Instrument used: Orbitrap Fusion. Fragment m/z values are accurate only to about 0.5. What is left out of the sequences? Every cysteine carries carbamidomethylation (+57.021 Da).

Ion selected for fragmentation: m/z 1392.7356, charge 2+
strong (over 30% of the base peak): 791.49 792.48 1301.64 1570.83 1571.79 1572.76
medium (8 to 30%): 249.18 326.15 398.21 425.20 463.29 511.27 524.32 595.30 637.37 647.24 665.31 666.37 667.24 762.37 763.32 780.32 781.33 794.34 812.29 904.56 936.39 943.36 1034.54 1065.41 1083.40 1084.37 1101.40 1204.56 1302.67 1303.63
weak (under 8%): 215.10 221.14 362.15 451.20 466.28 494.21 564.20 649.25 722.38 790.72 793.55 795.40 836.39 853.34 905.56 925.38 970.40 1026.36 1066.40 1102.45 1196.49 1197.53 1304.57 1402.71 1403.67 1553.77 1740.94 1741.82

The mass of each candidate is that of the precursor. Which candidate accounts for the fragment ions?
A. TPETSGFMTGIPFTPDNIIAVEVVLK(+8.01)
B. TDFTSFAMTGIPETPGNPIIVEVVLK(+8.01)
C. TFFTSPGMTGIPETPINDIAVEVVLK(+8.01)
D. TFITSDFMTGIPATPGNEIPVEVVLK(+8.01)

D

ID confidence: near certain, 99%
Fragment ions:
y4 466.28
y5 595.30
y7 791.49
y8 904.56
y11 1204.56
y12 1301.64
y13 1402.71
y15 1570.83
y17 1740.94
b2 249.18
b3 362.15
b4 463.29
b6 665.31
b7 812.29
b8 943.36
b10 1101.40
y15-NH3 1553.77
b6-H2O 647.24
b7-H2O 794.34
b8-H2O 925.38
b9-H2O 1026.36
b10-H2O 1083.40
b11-H2O 1196.49
a2 221.14
a6 637.37
y7 isotope 792.48
b7-H2O isotope 795.40
y8 isotope 905.56
b10-H2O isotope 1084.37
b10 isotope 1102.45
y12 isotope 1302.67
y13 isotope 1403.67
y15 isotope 1571.79
y17 isotope 1741.82